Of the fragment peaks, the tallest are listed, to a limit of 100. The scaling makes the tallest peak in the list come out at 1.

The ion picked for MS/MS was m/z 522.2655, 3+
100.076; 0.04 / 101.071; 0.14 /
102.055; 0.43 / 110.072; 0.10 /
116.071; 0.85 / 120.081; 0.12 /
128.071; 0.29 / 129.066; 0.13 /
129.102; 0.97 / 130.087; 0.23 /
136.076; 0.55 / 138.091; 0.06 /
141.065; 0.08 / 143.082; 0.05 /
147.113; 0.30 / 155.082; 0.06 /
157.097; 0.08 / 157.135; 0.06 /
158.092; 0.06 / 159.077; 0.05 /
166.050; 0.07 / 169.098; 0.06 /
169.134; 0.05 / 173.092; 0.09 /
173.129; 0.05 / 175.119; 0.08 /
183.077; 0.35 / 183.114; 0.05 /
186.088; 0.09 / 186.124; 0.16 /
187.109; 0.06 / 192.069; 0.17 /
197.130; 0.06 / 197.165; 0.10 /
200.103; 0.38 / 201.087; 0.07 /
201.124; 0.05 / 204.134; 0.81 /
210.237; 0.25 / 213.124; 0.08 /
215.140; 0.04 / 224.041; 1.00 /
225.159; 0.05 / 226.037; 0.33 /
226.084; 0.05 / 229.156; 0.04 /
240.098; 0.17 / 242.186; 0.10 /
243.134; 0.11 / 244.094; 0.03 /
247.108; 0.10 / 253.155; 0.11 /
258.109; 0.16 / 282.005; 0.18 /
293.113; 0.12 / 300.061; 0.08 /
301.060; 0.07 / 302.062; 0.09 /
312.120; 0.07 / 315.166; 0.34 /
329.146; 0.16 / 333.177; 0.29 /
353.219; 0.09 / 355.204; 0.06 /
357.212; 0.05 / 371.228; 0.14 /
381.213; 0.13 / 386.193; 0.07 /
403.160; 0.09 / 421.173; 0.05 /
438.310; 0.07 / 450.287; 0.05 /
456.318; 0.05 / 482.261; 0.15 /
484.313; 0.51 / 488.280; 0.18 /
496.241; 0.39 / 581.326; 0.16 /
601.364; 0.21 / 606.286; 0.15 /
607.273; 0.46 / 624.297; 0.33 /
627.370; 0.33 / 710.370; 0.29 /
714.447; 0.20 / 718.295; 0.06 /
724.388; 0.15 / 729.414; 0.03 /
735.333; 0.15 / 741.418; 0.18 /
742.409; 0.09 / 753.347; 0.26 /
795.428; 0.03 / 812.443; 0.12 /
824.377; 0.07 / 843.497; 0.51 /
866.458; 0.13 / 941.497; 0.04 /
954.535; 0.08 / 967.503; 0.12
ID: KLELE(+14.02)NAEQYEGK
Posterior probability: 90%
Precursor error: -2.2 ppm | Share of listed intensity explained: 47% | Cleavages seen: 11 of 12 | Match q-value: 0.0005 | Organism: Bacillus subtilis | Neutral mass: 1563.775 Da
Fragment matches: y1 +K at 147.113; y2 +G at 204.134; y3 +E at 333.177; y4 +Y at 496.241; y5 +Q at 624.297; y6 +E at 753.347; y7 +A at 824.377; b2 +KL at 242.186; b3 +E at 371.228; b4 +L at 484.313; b5 +E(+14.02) at 627.370; b6 +N at 741.418; b7 +A at 812.443; b8 +E at 941.497; y1-H2O at 129.102; y1-NH3 at 130.087; y2-H2O at 186.124; y2-NH3 at 187.109; y3-H2O at 315.166; y5-H2O at 606.286; y5-NH3 at 607.273; y6-H2O at 735.333; b2-NH3 at 225.159; b3-H2O at 353.219; b6-NH3 at 724.388; b7-NH3 at 795.428; a4 at 456.318; int E(+14.02)NA at 329.146; int ELE(+14.02) at 386.193; int EQY-H2O at 403.160; int EQY at 421.173; Imm-Q at 101.071; Imm-E at 102.055; Imm-Y at 136.076

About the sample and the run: The origin of the sample is Bacillus subtilis subsp. subtilis str. 168. Experimental condition: strain: 168. Protease: trypsin. Instrument for these spectra: Q Exactive.